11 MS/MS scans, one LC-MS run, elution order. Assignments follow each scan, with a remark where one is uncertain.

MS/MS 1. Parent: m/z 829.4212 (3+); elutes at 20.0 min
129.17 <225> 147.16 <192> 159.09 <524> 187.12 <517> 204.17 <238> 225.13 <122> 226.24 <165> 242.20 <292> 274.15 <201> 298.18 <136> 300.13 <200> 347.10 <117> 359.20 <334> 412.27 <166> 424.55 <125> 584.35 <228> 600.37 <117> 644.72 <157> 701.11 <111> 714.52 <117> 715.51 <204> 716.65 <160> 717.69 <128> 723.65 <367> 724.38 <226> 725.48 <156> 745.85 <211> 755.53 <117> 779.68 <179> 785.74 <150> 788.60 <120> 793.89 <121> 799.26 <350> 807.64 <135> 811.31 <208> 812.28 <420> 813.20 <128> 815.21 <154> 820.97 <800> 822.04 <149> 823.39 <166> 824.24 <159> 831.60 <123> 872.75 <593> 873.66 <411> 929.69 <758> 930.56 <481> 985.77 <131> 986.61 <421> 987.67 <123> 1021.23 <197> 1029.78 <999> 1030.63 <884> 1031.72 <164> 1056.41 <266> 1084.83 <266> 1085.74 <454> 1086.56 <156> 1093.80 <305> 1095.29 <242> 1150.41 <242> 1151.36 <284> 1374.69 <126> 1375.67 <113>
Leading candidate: SVLQSINPAEPHKEC(+57.02)PNPKPDK with an M+1 precursor
Estimated confidence: 75%
Could also be: SVLQSINPAEPHKEC(+57.02)PN(+0.98)PKPDK (5%)
Marked peaks, taking the likeliest candidate: y1-H2O at 129.17, y1 at 147.16, a2 at 159.09, b2 at 187.12, b3 at 300.13, y3 at 359.20, y5 at 584.35, a6 at 600.37, y12(2+) or y19-H2O(3+) at 723.65, y13(2+) at 788.60, p-H2O(3+) at 823.39, y15(2+) at 872.75, y16(2+) at 929.69, y18(2+) at 1029.78, y19(2+) at 1093.80, y20(2+) at 1150.41

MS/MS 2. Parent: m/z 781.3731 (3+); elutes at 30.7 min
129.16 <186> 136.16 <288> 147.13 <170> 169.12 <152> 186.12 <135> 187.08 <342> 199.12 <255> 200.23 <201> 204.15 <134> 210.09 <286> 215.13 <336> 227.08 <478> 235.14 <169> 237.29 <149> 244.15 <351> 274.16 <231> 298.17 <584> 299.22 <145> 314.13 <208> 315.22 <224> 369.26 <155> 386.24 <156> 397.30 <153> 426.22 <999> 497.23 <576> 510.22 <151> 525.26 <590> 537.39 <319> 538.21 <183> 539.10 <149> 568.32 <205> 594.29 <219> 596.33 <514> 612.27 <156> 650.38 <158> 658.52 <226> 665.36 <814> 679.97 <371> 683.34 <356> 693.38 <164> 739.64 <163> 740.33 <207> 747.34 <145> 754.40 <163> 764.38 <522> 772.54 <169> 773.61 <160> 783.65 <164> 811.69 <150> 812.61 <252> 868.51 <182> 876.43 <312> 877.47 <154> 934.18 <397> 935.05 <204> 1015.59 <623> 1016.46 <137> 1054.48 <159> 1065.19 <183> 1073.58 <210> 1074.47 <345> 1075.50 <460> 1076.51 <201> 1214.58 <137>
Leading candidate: no reliable match

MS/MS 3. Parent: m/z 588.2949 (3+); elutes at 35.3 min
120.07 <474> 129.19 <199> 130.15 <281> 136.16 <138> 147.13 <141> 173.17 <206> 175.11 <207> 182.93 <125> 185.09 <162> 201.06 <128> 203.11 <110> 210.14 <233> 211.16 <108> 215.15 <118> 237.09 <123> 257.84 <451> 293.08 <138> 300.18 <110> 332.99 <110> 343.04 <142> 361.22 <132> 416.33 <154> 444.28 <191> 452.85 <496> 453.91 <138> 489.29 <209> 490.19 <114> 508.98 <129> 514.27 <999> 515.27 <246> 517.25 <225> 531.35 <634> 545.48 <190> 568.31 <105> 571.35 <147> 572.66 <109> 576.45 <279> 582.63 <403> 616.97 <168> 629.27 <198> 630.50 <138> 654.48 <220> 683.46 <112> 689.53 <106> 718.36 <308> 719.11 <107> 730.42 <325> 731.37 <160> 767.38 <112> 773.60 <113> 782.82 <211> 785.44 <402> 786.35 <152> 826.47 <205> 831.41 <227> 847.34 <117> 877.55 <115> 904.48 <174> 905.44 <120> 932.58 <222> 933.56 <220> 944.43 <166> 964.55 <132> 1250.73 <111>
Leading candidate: ELRPWCFTTDPNKR
Estimated confidence: 90%
Could also be: none close
Modified residues: none; Formula: C78H119N23O22S; Calculated monoisotopic mass: 1761.8621 Da; Precursor error: +0.5 ppm; Protein match: Plasminogen (PLG, P00747)
Marked peaks: F immonium at 120.07, y1 at 175.11, a2 at 215.15, y4(2+) at 257.84, y7(2+) at 416.33, y4 at 514.27, y4+i at 515.27, b8(2+) at 517.25, p-H2O(3+) at 582.63, y5 at 629.27, y6 at 730.42, y6+i at 731.37, b6-H2O at 767.38, b6 at 785.44, b6+i at 786.35, y7 at 831.41, b7 at 932.58

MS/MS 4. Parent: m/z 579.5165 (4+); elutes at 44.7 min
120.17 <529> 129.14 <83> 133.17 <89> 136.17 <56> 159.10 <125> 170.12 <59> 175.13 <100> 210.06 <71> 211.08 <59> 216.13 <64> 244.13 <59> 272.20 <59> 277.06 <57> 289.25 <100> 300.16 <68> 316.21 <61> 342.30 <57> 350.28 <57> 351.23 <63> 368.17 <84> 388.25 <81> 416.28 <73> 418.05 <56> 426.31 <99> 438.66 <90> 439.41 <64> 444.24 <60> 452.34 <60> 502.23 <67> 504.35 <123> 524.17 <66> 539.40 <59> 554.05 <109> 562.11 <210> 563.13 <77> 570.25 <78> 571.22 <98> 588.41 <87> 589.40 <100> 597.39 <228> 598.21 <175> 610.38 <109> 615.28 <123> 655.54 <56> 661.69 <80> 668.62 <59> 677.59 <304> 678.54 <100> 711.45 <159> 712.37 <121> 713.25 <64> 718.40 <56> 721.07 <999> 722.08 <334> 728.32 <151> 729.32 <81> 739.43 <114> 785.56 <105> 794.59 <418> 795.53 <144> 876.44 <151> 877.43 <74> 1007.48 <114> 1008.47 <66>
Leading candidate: WQ(+0.98)QGNIFSC(+57.02)SVMHEALHNR
Estimated confidence: 85%
Could also be: WQQ(+0.98)GNIFSC(+57.02)SVMHEALHNR (10%)
Modified residues: deamidation on Q2 and carbamidomethylation on C9; Formula: C99H147N31O30S2; Calculated monoisotopic mass: 2314.0372 Da; Precursor error: -0.1 ppm; Protein match: Immunoglobulin heavy constant gamma 3 (IGHG3, P01860)
Marked peaks, taking the likeliest candidate: F immonium at 120.17, W immonium at 159.10, y1 at 175.13, y2-NH3 at 272.20, y2 at 289.25, b2 at 316.21, a3 at 416.28, y3 at 426.31, b3 at 444.24, y8(2+) at 504.35, y4 at 539.40, y9(2+) at 554.05, y10-H2O(2+) at 588.41, y10(2+) at 597.39, y5 at 610.38, b5 at 615.28, y11(2+) at 677.59, y12(2+) at 721.07, b6 at 728.32, b6+i at 729.32, y6 at 739.43, y13-H2O(2+) at 785.56, y13(2+) at 794.59, y7 at 876.44, y7+i at 877.43, y8 at 1007.48, y8+i at 1008.47

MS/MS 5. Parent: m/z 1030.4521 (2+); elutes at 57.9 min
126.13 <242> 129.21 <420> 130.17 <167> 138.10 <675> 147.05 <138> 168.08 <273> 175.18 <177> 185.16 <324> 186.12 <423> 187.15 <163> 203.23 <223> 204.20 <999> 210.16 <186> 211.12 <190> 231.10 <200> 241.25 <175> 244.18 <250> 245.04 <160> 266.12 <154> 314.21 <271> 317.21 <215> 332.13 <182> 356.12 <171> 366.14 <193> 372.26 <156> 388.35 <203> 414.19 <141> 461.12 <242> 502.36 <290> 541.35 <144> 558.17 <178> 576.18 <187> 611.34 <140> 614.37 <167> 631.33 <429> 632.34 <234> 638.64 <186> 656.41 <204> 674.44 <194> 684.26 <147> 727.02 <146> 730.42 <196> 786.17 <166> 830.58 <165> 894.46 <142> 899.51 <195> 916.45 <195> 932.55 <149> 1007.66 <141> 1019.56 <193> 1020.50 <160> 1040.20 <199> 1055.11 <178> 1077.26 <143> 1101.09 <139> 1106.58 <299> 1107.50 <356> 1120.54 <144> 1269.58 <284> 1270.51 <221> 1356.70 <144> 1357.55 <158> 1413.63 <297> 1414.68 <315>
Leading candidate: TTEEDAGSYSCWVENAIGK
Estimated confidence: 99%
Could also be: none close
Modified residues: none; Formula: C87H130N22O34S; Calculated monoisotopic mass: 2058.8841 Da; Precursor error: +2.7 ppm; Protein match: Neural cell adhesion molecule L1-like protein (CHL1, O00533)
Marked peaks: y1-H2O at 129.21, y1 at 147.05, a2 at 175.18, b2-H2O at 185.16, y2-H2O at 186.12, b2 at 203.23, y2 at 204.20, b3-H2O at 314.21, y3 at 317.21, b3 at 332.13, y4 at 388.35, b4 at 461.12, y5 at 502.36, b5-H2O at 558.17, b5 at 576.18, y6-NH3 at 614.37, y6 at 631.33, y6+i at 632.34, y7 at 730.42, y8-NH3 at 899.51, y8 at 916.45, y9 at 1019.56, y9+i at 1020.50, y10 at 1106.58, y11 at 1269.58, y11+i at 1270.51, y12 at 1356.70, y13 at 1413.63, y13+i at 1414.68

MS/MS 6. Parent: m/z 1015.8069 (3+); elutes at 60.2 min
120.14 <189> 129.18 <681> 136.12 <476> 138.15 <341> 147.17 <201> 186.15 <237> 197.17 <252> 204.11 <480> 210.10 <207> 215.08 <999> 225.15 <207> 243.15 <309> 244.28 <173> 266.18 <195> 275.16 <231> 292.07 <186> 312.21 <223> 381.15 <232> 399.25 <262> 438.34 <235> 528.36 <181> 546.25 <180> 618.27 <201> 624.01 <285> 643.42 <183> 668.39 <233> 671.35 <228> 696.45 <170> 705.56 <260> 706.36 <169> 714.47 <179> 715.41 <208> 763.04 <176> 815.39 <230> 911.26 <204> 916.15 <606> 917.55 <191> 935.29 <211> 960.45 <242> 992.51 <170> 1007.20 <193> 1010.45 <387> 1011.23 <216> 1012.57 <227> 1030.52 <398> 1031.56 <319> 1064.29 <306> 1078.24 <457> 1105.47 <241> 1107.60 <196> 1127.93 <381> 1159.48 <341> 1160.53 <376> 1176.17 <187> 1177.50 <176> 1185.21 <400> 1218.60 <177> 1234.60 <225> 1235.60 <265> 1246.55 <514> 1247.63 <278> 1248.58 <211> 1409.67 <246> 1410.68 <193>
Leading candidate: ELSSFIDKGQELCADYSENTFTEYKK
Estimated confidence: 99%
Could also be: none close
Modified residues: none; Formula: C134H201N31O48S; Calculated monoisotopic mass: 3044.3961 Da; Precursor error: +0.9 ppm; Protein match: Vitamin D-binding protein (GC, P02774)
Marked peaks: F immonium at 120.14, Y immonium at 136.12, y2(2+) at 138.15, y1 at 147.17, a2 at 215.08, b2-H2O at 225.15, b2 at 243.15, y2 at 275.16, b3-H2O at 312.21, y3 at 438.34, b5-H2O at 546.25, b11(2+) at 618.27, y10(2+) at 624.01, y5 at 668.39, y11(2+) at 705.56, y12(2+) at 763.04, y6 at 815.39, b9-NH3 at 960.45, y8-H2O at 1012.57, y8 at 1030.52, y8+i at 1031.56, b10 at 1105.47, y19(2+) at 1127.93, y9 at 1159.48, y20-H2O(2+) at 1176.17, y20(2+) at 1185.21, b11 at 1234.60, y10 at 1246.55, y10+i at 1247.63, y11 at 1409.67, y11+i at 1410.68

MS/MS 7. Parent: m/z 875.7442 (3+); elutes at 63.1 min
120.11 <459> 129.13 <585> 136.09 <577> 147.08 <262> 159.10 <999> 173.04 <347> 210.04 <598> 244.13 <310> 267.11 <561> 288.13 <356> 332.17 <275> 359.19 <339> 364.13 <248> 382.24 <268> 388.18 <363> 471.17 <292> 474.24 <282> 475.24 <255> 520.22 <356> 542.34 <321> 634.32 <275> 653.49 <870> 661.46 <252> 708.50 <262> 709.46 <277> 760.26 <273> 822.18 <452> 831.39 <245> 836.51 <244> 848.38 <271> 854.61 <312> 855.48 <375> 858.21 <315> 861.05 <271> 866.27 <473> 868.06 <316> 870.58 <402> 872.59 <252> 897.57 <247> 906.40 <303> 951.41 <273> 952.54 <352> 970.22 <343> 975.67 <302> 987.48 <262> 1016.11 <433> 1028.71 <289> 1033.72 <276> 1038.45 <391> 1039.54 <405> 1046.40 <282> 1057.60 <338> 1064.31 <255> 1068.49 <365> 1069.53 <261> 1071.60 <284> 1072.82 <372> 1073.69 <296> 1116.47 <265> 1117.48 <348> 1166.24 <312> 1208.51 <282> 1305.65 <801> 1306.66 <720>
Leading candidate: MYSVNGYTFGSLPGLSMCAEDRVK
Estimated confidence: 98%
Could also be: none close
Modified residues: none; Formula: C114H177N29O36S3; Calculated monoisotopic mass: 2624.2073 Da; Precursor error: +1.3 ppm; Protein match: Ceruloplasmin (CP, P00450)
Marked peaks: F immonium at 120.11, y1-H2O at 129.13, Y immonium at 136.09, y1 at 147.08, a2 at 267.11, y6(2+) at 359.19, b3-H2O at 364.13, b3 at 382.24, b6-H2O at 634.32, y12(2+) at 653.49, b13(2+) at 709.46, y16(2+) at 855.48, y17(2+) at 906.40, y8 at 951.41, y18(2+) at 987.48, y19(2+) at 1016.11, y9 at 1038.45, b9-NH3 or b20-H2O(2+) at 1046.40, y20(2+) at 1072.82, y22(2+) at 1166.24, y11 at 1208.51, y12 at 1305.65, y12+i at 1306.66

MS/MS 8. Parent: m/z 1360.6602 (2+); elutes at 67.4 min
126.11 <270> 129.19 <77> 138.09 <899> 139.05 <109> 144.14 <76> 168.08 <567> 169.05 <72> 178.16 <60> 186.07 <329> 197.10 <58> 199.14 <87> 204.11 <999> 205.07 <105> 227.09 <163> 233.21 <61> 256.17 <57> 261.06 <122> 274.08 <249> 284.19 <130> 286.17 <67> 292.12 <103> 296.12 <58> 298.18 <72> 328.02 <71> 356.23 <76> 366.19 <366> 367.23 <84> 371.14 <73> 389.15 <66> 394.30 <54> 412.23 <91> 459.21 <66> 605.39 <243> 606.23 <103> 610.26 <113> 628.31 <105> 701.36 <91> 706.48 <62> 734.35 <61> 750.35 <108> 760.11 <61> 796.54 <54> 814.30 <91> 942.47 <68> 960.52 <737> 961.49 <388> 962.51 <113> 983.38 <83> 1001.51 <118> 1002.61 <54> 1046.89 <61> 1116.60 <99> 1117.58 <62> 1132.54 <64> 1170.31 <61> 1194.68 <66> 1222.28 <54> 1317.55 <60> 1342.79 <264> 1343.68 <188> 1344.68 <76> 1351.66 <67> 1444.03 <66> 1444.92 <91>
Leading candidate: GAGPESEPYIFQTPEGVPEQ(+0.98)PTFLK with an M+1 precursor
Estimated confidence: 85%
Could also be: none close
Modified residues: deamidation on Q20; Formula: C125H183N27O41; Calculated monoisotopic mass: 2718.3065 Da; Protein match: Neural cell adhesion molecule L1-like protein (CHL1, O00533)
Marked peaks: b3-H2O at 168.08, b3 at 186.07, b5-H2O at 394.30, b5 at 412.23, y5 at 605.39, y5+i at 606.23, b7-H2O at 610.26, b7 at 628.31, y6 at 734.35, y8-H2O at 942.47, y8 at 960.52, y8+i at 961.49, b10-H2O at 983.38, b10 at 1001.51, b10+i at 1002.61, y10 at 1116.60, y10+i at 1117.58, y12 at 1342.79, y12+i at 1343.68

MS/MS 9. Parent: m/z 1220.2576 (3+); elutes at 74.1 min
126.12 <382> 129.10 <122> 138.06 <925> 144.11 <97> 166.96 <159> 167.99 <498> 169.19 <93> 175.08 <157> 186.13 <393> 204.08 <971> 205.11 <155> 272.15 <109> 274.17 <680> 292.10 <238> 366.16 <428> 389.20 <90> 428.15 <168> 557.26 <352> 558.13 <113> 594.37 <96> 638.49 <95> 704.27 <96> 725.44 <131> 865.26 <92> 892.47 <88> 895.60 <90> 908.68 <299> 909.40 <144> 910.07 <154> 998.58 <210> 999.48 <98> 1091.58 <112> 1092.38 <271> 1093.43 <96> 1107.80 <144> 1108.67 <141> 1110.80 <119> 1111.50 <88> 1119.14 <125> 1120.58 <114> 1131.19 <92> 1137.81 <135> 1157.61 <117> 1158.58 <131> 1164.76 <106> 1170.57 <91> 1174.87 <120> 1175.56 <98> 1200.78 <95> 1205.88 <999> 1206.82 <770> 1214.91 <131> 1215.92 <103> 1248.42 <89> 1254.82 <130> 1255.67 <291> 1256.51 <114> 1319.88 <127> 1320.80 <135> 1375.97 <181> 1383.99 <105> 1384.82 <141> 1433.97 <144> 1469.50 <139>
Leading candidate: EC(+57.02)VGFEAVQEVPVGLVQPASATLYDYYN(+0.98)PERR with an M+1 precursor
Estimated confidence: 60%
Could also be: EC(+57.02)VGFEAVQEVPVGLVQ(+0.98)PASATLYDYYN(+0.98)PERR (15%)
Marked peaks, taking the likeliest candidate: y1 at 175.08, b3 at 389.20, b4-H2O at 428.15, y4 at 557.26, y4+i at 558.13, b6-H2O at 704.27, b8 at 892.47, y7 at 998.58, y7+i at 999.48, y19(2+) at 1107.80, y21(2+) at 1205.88, b11 at 1248.42, y23(2+) at 1319.88, y24(2+) at 1383.99

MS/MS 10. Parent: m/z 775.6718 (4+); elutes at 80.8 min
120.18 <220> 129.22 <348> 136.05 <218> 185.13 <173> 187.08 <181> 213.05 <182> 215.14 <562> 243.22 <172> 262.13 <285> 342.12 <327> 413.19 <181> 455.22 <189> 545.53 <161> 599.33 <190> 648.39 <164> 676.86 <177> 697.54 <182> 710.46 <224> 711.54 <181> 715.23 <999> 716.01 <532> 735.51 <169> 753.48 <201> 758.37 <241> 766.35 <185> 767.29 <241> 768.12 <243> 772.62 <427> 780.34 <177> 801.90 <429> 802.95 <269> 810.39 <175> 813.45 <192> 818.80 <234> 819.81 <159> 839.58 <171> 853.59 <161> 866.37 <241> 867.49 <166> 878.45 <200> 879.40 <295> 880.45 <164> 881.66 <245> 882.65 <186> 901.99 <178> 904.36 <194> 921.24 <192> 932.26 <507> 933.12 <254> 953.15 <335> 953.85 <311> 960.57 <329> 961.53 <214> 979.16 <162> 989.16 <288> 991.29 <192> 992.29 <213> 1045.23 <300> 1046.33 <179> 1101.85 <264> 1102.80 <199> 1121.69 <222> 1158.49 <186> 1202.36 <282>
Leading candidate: EIPDEISILLLGVAHFKGQWVTKFDSR with an M+1 precursor
Estimated confidence: 50%
Could also be: EIPDEISILLLGVAHFKGQ(+0.98)WVTKFDSR (35%)
Marked peaks, taking the likeliest candidate: F immonium at 120.18, a2 at 215.14, b2 at 243.22, y2 at 262.13, b4 at 455.22, y6 at 753.48, b7-H2O at 766.35, y20(3+) at 772.62, y21(3+) at 801.90, y13(2+) at 818.80, b8-H2O at 879.40, b8-H2O+i at 880.45, y16(2+) at 932.26, y25(3+) at 953.15, y18(2+) at 1045.23, y19(2+) at 1101.85, y20(2+) at 1158.49

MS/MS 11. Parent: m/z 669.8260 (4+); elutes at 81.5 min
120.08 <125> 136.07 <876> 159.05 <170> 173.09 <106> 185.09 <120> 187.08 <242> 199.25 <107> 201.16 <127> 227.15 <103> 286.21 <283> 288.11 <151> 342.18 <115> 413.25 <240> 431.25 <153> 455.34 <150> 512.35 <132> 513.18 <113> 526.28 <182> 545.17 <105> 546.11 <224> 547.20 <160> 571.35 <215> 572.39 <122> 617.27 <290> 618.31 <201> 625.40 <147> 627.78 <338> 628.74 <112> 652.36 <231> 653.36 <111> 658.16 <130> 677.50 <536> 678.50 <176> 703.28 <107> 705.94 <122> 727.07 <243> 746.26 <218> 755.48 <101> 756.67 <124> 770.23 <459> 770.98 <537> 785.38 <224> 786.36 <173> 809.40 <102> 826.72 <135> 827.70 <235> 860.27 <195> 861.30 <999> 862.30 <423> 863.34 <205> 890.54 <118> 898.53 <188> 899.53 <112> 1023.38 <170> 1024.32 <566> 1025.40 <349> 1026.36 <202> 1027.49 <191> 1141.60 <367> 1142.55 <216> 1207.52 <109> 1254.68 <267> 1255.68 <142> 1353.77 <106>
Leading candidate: unidentified

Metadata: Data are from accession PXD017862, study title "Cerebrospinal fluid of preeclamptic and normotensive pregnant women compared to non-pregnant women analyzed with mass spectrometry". This sample is of Homo sapiens origin. The study asks whether pregnancy-related proteins in cerebrospinal fluid are associated with preeclampsia. CSF collected at spinal anesthesia from preeclamptic women, normotensive pregnant women and non-pregnant women was compared by label-free proteomics. Sample details: material: cerebrospinal fluid. The protease used was trypsin. Tandem mass spectra were obtained on Orbitrap Fusion Lumos by means of HCD fragmentation. Fragment m/z values are accurate only to about 0.5.